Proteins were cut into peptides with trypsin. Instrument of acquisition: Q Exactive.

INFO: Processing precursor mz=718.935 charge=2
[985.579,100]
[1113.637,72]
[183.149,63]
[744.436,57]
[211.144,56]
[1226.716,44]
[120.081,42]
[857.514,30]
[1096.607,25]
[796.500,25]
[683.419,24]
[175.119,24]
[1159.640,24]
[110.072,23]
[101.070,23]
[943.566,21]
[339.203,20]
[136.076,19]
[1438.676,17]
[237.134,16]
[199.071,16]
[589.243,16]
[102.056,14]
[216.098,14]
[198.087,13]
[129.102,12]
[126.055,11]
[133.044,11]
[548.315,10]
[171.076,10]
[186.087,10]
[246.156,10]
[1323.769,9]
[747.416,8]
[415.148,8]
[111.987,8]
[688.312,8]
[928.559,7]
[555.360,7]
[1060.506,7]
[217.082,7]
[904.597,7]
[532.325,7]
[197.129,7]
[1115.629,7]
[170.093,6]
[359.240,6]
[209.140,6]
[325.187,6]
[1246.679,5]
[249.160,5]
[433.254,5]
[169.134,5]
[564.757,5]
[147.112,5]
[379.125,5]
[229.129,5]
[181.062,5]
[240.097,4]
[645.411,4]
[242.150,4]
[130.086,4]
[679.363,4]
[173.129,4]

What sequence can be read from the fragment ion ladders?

Converting the precursor at m/z 718.935 (2+) to neutral mass gives 1435.855 Da.

From a start of water plus a proton (19.018), the y ions read from the C-terminal end:
y1 175.119: +156.101 = R
y2 246.156: +71.037 = A
y3 359.240: +113.084 = L/I
y 744.436: +385.196 = a stretch of undetermined residues
y 857.514: +113.078 = L/I
y 928.559: +71.045 = A
y 985.579: +57.020 = G
y 1113.637: +128.058 = Q
y 1226.716: +113.079 = L/I
y 1323.769: +97.053 = P
Delta (MH+ - last y): 113.09 = L/I

Sequence with mass gaps: LPLQGAL(385.196 Da)LAR. Leu and Ile weigh the same, so both are written L.

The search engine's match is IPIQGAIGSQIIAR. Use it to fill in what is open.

The gap of 385.196 is GSQI, calculated 385.196.
Calculated mass 1435.851 Da; observed 1435.855 Da.

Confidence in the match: confident, 99%
Fragment matches:
Q immonium: 101.070
y1: 175.119
a2: 183.149
QG internal: 186.087
SQ-H2O internal: 198.087
b2: 211.144
SQ internal: 216.098
y2-NH3: 229.129
IQ internal: 242.150
y2: 246.156
PIQ internal: 339.203
y3: 359.240
y11-H2O^2: 548.315
y7: 744.436
y8: 857.514
y9: 928.559
y10: 985.579
y11-NH3: 1096.607
y11: 1113.637
y12: 1226.716
y13: 1323.769